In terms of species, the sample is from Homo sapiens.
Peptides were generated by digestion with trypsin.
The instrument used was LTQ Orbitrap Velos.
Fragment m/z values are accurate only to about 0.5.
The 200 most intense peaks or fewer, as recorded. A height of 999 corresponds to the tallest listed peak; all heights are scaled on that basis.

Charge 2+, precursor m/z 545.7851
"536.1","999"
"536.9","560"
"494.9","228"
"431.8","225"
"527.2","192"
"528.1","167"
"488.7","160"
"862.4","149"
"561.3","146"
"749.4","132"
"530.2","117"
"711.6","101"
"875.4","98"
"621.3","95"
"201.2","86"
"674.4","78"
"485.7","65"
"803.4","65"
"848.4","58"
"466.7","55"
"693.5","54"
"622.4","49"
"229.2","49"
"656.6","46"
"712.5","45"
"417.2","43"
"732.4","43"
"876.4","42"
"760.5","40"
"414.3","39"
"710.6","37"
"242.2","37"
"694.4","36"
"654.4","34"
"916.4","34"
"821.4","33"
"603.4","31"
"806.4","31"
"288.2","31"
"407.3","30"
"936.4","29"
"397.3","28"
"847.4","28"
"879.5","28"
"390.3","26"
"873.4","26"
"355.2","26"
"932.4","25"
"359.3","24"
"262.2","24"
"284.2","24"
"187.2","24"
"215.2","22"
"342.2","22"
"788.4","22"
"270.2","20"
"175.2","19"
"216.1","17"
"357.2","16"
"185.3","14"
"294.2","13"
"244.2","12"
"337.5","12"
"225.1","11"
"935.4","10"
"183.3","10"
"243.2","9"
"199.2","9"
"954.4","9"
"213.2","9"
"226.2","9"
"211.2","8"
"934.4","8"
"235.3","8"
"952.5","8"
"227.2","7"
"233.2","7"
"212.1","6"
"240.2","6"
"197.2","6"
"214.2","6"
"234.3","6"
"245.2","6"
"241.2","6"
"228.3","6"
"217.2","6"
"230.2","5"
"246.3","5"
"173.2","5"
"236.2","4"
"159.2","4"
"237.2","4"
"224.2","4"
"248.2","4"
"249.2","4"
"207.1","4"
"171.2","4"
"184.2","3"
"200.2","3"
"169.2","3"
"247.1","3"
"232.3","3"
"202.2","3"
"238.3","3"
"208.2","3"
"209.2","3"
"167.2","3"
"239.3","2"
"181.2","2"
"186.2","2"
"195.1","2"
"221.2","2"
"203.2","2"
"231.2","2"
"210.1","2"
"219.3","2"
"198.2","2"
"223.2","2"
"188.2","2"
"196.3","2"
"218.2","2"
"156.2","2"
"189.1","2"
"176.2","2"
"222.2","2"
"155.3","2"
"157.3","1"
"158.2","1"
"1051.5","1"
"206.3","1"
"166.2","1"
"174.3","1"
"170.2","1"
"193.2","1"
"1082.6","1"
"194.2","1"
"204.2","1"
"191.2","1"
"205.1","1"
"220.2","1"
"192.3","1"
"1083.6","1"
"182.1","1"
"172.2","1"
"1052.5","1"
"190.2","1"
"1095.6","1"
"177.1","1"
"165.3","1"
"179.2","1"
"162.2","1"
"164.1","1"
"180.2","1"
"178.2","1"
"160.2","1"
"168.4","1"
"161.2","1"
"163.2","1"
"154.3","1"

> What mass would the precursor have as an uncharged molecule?
The neutral mass is 1089.556 Da, from (m/z − 1.00728) × 2.

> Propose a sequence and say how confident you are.
DILQDVHDK(+8) (prob. 99%)

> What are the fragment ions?
y3 407.3
y5 621.3
y6 749.4
y7 862.4
y7++ 431.8
y8++ 488.7
b2 229.2
b3 342.2
b7 821.4
b8 936.4
y3-NH3 390.3
y5-H2O 603.4
y6-NH3 732.4
b7-H2O 803.4
a2 201.2
precursor-H2O++ 536.9
y5 isotope 622.4

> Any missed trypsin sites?
No missed cleavages.

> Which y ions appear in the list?
y3, y5, y6, y7 and y8.

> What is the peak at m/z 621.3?
m/z 621.3 is labelled y5, which refers to the last 5 residues (DVHDK), charge 1+.